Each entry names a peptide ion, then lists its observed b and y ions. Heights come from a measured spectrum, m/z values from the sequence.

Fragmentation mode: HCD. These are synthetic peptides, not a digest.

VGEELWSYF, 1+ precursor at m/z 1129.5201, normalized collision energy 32
157.0972	21.0 = b2
166.0863	12.0 = y1
286.1397	59.0 = b3
329.1496	65.0 = y2
415.1823	100.0 = b4
416.1816	14.0 = y3
528.2664	80.0 = b5
602.2609	20.0 = y4
714.3457	63.0 = b6
801.3777	50.0 = b7
964.4411	14.0 = b8

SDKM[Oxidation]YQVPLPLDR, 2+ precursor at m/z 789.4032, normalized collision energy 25
175.1190	13.0 = y1
290.1459	3.0 = y2
331.1612	12.0 = b3
478.1966	8.0 = b4
500.2827	29.0 = y4
613.3668	1.0 = y5
624.3263	2.0 = y10++
641.2599	10.0 = b5
688.3738	35.0 = y11++
710.4196	100.0 = y6
769.3185	14.0 = b6
809.4880	29.0 = y7
868.3869	46.0 = b7
937.5466	18.0 = y8
965.4397	2.0 = b8
1078.5238	15.0 = b9
1100.6099	20.0 = y9
1247.6453	12.0 = y10
1403.6875	7.0 = b12

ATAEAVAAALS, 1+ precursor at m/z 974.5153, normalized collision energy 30
373.1718	37.0 = b4
444.2089	61.0 = b5
543.2773	73.0 = b6
614.3144	96.0 = b7
685.3515	100.0 = b8
756.3887	57.0 = b9

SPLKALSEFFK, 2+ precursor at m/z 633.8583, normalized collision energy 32
147.1128	26.0 = y1
185.0921	43.0 = b2
294.1812	34.0 = y2
298.1761	27.0 = b3
413.7371	2.0 = b8++
426.2711	13.0 = b4
441.2496	20.0 = y3
485.2738	16.0 = y8++
487.2713	2.0 = b9++
497.3082	18.0 = b5
541.8159	11.0 = y9++
570.2922	7.0 = y4
590.3422	32.0 = y10++
610.3923	8.0 = b6
657.3243	25.0 = y5
697.4243	3.0 = b7
770.4083	36.0 = y6
826.4669	15.0 = b8
841.4454	100.0 = y7
969.5404	66.0 = y8
973.5353	17.0 = b9
1082.6245	27.0 = y9
1120.6038	7.0 = b10

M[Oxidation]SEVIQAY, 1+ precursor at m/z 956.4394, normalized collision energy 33
182.0812	11.0 = y1
235.0747	76.0 = b2
253.1183	2.0 = y2
364.1173	100.0 = b3
381.1768	6.0 = y3
463.1857	88.0 = b4
494.2609	4.0 = y4
576.2698	15.0 = b5
704.3284	4.0 = b6
775.3655	4.0 = b7

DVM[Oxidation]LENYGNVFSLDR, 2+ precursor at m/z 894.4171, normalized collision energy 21
175.1190	10.0 = y1
215.1026	4.0 = b2
290.1459	28.0 = y2
362.1380	68.0 = b3
403.2299	15.0 = y3
475.2221	31.0 = b4
490.2620	61.0 = y4
604.2647	44.0 = b5
637.3304	70.0 = y5
713.8517	2.0 = y12++
718.3076	18.0 = b6
736.3988	18.0 = y6
787.3694	61.0 = y13++
836.9036	4.0 = y14++
850.4418	17.0 = y7
881.3710	53.0 = b7
907.4632	100.0 = y8
938.3924	7.0 = b8
1052.4353	5.0 = b9
1070.5265	40.0 = y9
1151.5038	31.0 = b10
1184.5695	64.0 = y10
1298.5721	13.0 = b11
1313.6121	34.0 = y11
1385.6042	3.0 = b12
1426.6962	19.0 = y12
1498.6882	2.0 = b13

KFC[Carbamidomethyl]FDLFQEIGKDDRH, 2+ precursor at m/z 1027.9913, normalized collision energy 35
156.0768	50.0 = y1
276.1707	15.0 = b2
312.1779	67.0 = y2
427.2048	100.0 = y3
436.2013	17.0 = b3
542.2318	30.0 = y4
583.2697	15.0 = b4
670.3267	21.0 = y5
698.2966	56.0 = b5
727.3482	64.0 = y6
811.3807	25.0 = b6
840.4323	43.0 = y7
890.4096	25.0 = y14++
950.4565	26.0 = b15++
958.4492	24.0 = b7
963.9438	17.0 = y15++
969.4749	43.0 = y8
1097.5334	43.0 = y9
1215.5503	11.0 = b9
1244.6018	59.0 = y10
1328.6344	7.0 = b10
1357.6859	32.0 = y11
1472.7129	12.0 = y12

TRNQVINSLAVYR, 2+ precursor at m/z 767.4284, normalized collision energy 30
175.1190	100.0 = y1
258.1561	23.0 = b2
338.1823	16.0 = y2
372.1990	14.0 = b3
413.7301	12.0 = b7++
457.2462	10.0 = b8++
508.2878	13.0 = y4
549.3067	12.0 = b10++
599.3260	17.0 = b5
708.4039	12.0 = y6
712.4100	12.0 = b6
822.4468	39.0 = y7
826.4530	11.0 = b7
913.4850	19.0 = b8
935.5309	39.0 = y8
1026.5691	15.0 = b9
1034.5994	21.0 = y9
1097.6062	36.0 = b10
1162.6578	18.0 = y10
1196.6746	36.0 = b11
1276.7008	38.0 = y11
1359.7379	31.0 = b12

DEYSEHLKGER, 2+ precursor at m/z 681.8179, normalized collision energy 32
175.1190	98.0 = y1
245.0768	99.0 = b2
361.1830	65.0 = y3
478.2514	63.0 = y8++
489.2780	75.0 = y4
559.7831	100.0 = y9++
602.3621	88.0 = y5
624.3044	58.0 = y10++
739.4210	95.0 = y6
874.3577	72.0 = b7
955.4955	100.0 = y8